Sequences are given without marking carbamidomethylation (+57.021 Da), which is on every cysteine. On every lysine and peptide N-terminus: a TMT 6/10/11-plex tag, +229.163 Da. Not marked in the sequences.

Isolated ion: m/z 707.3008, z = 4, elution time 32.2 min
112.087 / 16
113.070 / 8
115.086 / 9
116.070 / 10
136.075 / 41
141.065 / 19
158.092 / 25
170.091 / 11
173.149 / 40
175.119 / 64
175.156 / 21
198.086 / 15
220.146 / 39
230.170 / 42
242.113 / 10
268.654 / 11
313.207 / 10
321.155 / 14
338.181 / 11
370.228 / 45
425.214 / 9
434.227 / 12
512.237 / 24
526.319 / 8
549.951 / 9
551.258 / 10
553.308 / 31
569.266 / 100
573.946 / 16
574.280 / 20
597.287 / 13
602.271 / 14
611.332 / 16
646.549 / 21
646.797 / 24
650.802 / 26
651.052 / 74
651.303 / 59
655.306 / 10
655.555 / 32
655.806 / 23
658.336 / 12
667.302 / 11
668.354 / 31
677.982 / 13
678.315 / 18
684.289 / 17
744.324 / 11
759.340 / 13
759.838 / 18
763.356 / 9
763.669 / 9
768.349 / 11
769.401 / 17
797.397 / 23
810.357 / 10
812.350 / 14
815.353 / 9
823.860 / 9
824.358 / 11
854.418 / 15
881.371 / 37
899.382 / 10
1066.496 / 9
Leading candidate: M[Oxidation]GPS[Phospho]GGEGM[Oxidation]EPERRDSQDGSSYR [90%]
PTMs: oxidation on M1, phosphorylation on S4 and oxidation on M9
Elemental formula: C105[13C]4H174N34[15N]O47PS2
Calculated mass: 2825.1585 Da
Bond coverage: 8 of 22
Protein: LIM and SH3 domain protein 1 (LASP1, Q14847)
Residues: 131-153
Measured neutral mass: 2825.174 Da
Order not shown by the fragments: M1-G2, P3-D15, G19-S20
Peak assignments:
mz,ion
175.119,y1+ +R
338.181,y2+ +Y
425.214,y3+ +S
569.266,y5+ +GS
684.289,y6+ +D
812.350,y7+ +Q
899.382,y8+ +S
434.227,b2+ +M[Oxidation]G
158.092,y1-NH3+
321.155,y2-NH3+
551.258,y5-H2O+
881.371,y8-H2O+
768.349,y13-NH3++
370.228,b2-CH4SO+
112.087,imm. R-NH3
136.075,imm. Y
230.170,tag ion

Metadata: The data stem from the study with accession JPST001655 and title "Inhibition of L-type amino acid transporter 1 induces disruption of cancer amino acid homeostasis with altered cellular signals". Material from Homo sapiens was analysed. The enzyme used for digestion was trypsin. The spectra were recorded on Q Exactive.